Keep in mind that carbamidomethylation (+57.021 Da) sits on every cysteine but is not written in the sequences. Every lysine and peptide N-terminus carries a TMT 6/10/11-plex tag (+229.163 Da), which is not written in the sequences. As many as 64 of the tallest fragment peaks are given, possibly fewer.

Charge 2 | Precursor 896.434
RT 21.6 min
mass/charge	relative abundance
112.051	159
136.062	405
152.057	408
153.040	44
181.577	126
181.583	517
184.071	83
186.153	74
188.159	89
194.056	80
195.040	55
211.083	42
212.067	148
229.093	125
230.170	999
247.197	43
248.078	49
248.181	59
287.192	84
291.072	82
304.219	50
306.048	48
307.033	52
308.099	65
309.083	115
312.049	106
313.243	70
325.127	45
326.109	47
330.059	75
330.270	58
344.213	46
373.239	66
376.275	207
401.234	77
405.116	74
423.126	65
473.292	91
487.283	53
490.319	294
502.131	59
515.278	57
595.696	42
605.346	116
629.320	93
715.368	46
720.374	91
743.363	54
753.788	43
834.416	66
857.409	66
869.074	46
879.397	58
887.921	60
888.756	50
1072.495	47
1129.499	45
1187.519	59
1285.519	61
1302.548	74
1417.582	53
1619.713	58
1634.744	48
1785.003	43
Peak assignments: y1 +K at 376.275 | y2 +N at 490.319 | y3 +D at 605.346 | y4 +D at 720.374 | y5 +N at 834.416 | b1 +G at 287.192 | b2 +N at 401.234 | b3 +N at 515.278 | b4 +N at 629.320 | b5 +N at 743.363 | b6 +N at 857.409 | b8 +TN at 1072.495 | b9 +D at 1187.519 | b10 +D at 1302.548 | y2-NH3 at 473.292 | b10-NH3 at 1285.519 | a2 at 373.239 | a3 at 487.283 | a5 at 715.368 | precursor-NH3 2+ at 887.921 | intact tag at 230.170
Top candidate: GNNNNNTNDDNK
Probability: 0.99
Share of listed intensity explained: 41%; Protein: Uncharacterized protein (PF3D7_1462400, Q8IKL0); Residues: 278-289; Protein's organism: Plasmodium falciparum

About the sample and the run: Material from Plasmodium falciparum 3D7 was analysed. The sample: strain: 3D7 DiCre PP7-HA:loxP; material: schizonts (saponin-lysed parasite pellet); medium: RPMI 1640 with Albumax II in human erythrocytes; extract: SMOAC phosphopeptide enrichment, basic reversed-phase fractionation; tmt channels: vehicle (DMSO) vs rapamycin-induced PP7 disruption, 5 each; fraction: fraction 4. Proteolysis: trypsin. MS instrument: Orbitrap Eclipse | fragmentation: HCD.